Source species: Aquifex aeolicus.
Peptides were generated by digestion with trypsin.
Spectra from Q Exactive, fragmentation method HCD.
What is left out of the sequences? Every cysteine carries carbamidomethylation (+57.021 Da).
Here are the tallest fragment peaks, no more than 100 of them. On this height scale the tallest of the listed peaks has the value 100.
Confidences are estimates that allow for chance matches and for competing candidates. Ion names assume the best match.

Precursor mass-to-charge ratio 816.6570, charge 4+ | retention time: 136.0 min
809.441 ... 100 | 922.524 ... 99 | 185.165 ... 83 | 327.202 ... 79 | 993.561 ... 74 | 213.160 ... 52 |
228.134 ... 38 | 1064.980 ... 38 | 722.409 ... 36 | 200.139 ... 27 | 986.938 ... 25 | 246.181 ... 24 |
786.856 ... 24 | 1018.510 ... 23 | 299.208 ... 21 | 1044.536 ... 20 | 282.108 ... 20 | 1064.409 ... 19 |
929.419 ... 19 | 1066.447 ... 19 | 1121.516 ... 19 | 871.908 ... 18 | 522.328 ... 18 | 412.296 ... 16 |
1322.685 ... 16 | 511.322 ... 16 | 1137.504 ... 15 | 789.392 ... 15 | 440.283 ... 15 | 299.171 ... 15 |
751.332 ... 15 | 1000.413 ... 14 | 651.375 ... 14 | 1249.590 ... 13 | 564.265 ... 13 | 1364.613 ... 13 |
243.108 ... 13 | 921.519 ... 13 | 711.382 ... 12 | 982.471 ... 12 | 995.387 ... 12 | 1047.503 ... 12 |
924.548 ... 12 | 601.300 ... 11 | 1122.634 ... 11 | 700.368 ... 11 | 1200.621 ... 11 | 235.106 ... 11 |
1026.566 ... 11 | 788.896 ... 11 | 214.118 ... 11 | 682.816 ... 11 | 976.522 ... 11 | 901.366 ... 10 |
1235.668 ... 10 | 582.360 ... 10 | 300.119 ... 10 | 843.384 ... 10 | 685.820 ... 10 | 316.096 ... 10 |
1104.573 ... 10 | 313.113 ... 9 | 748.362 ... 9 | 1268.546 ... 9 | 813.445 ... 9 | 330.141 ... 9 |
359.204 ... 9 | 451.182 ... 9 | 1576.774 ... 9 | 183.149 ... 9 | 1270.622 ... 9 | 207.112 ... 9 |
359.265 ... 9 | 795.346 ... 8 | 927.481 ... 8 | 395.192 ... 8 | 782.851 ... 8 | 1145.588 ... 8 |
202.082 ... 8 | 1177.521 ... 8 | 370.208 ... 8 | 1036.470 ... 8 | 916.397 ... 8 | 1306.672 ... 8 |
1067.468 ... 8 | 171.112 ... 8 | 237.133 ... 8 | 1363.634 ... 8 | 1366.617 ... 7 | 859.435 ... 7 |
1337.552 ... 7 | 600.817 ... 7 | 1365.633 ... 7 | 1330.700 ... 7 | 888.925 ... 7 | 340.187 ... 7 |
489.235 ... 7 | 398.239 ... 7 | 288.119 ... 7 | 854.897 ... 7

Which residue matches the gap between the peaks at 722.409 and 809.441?
A residue mass of 87.032, that of serine (S), matches the observed gap of 87.032.

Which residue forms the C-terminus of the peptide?
K = lysine.

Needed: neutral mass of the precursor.
3262.599 Da, found by subtracting 1.00728 from the m/z and multiplying the difference by 4.

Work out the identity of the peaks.
| m/z | ion |
|---|---|
| 185.165 | a(2) |
| 202.082 | internal SN |
| 207.112 | internal SF-CO |
| 213.160 | b(2) |
| 214.118 | internal VN |
| 235.106 | internal SF |
| 243.108 | internal NQ |
| 246.181 | y(2) |
| 288.119 | internal SAE |
| 299.171 | internal NLA |
| 299.208 | a(3) |
| 327.202 | b(3) |
| 330.141 | internal SNQ |
| 359.265 | y(3) |
| 370.208 | internal NLAA |
| 398.239 | internal VNLA |
| 440.283 | b(4) |
| 451.182 | internal SAEY |
| 511.322 | b(5) |
| 522.328 | y(4) |
| 582.360 | b(6) |
| 651.375 | y(5) |
| 722.409 | y(6) |
| 788.896 | b(16)++ |
| 789.392 | b(16)++ iso1 |
| 809.441 | y(7) |
| 888.925 | b(18)-H2O++ |
| 922.524 | y(8) |
| 976.522 | b(10) |
| 993.561 | y(9) |
| 1235.668 | y(11) |
| 1322.685 | y(12) |
| 1330.700 | b(14) |
| 1576.774 | b(16) |

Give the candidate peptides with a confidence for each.
LVNLAAAEGHPASVMDMSFSNQALSAEYIVK
Probability: 0.99
Likely interfering peptide: LGGVPIEFNVIGVDDGIAMGHEGMHYSLPSR/4 at m/z 817.66, with b(2) 171.112, b(3) 228.134, y(3) 359.204, b(8) 813.445, b(10) 1026.566, y(9) 1047.503